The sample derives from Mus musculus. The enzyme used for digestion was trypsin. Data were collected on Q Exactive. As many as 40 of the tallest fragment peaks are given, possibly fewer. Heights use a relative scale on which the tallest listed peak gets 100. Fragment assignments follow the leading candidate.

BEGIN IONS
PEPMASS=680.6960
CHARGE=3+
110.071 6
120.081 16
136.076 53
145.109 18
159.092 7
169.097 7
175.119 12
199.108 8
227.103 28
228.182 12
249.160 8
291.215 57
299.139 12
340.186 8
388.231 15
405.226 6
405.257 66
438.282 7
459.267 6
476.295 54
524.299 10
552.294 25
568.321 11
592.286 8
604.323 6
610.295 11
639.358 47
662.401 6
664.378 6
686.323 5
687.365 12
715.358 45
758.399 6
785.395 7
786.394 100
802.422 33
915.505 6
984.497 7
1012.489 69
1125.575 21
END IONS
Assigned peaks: 120.081: F immonium | 136.076: Y immonium | 145.109: cleaved tag | 169.097: int(AP) | 199.108: int(PE-28) | 227.103: int(PE) | 291.215: y1 | 340.186: int(PEL) | 388.231: y2-17 | 405.226: b2 | 405.257: y2 | 459.267: y3-17 | 476.295: y3 | 524.299: a3 | 552.294: b3 | 639.358: y4 | 687.365: a4 | 715.358: b4 | 758.399: a5 | 785.395: y5-17 | 786.394: b5 | 802.422: y5 | 915.505: y6 | 984.497: a7 | 1012.489: b7 | 1125.575: b8
Proposed sequence: [iTRAQ4plex]-PYFYAPELLYYANK[iTRAQ4plex]
Conf.: firm
Other possibilities: n/a
Mods: an iTRAQ 4-plex tag on the N-terminus and an iTRAQ 4-plex tag on K14 | Theoretical neutral mass: 2039.0648 Da | Mass error: +0.7 ppm | Bonds covered: 11 of 13 | Observed mass: 2039.066 Da | Residues whose order the peaks leave open: P1-Y2, P6-E7